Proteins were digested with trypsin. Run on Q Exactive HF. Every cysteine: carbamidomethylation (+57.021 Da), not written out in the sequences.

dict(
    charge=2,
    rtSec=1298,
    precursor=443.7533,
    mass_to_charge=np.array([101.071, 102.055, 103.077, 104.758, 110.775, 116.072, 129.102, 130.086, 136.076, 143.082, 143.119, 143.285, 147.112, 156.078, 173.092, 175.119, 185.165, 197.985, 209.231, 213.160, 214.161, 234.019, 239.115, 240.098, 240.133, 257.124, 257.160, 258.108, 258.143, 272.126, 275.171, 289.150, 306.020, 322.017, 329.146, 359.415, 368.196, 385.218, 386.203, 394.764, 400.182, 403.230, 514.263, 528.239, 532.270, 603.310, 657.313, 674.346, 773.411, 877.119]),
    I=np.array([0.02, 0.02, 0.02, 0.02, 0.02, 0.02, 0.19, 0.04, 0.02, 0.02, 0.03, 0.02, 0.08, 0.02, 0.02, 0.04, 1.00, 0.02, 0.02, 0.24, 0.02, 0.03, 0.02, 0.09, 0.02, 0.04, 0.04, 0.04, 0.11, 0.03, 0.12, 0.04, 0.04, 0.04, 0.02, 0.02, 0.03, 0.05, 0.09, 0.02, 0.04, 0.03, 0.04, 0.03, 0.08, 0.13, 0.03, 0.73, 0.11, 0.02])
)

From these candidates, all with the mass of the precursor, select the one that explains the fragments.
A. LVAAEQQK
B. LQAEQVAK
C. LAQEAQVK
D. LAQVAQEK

A (LVAAEQQK). How many b and y ions match? 8 for A, 2 for B, 2 for C and 2 for D.

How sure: very strong
Ion assignments: Imm-Q = 101.071 | Imm-E = 102.055 | y1-H2O = 129.102 | y1-NH3 = 130.086 | int(AA) = 143.082 | y1 = 147.112 | a2 = 185.165 | b2 = 213.160 | int(EQ-H2O) = 240.098 | int(QQ) = 257.124 | y2-H2O = 257.160 | int(EQ) = 258.108 | y2-NH3 = 258.143 | int(AAE) = 272.126 | y2 = 275.171 | int(AEQ) = 329.146 | y3-H2O = 385.218 | y3-NH3 = 386.203 | int(AAEQ) = 400.182 | y3 = 403.230 | y4-H2O = 514.263 | y4 = 532.270 | y5 = 603.310 | y6-NH3 = 657.313 | y6 = 674.346 | y7 = 773.411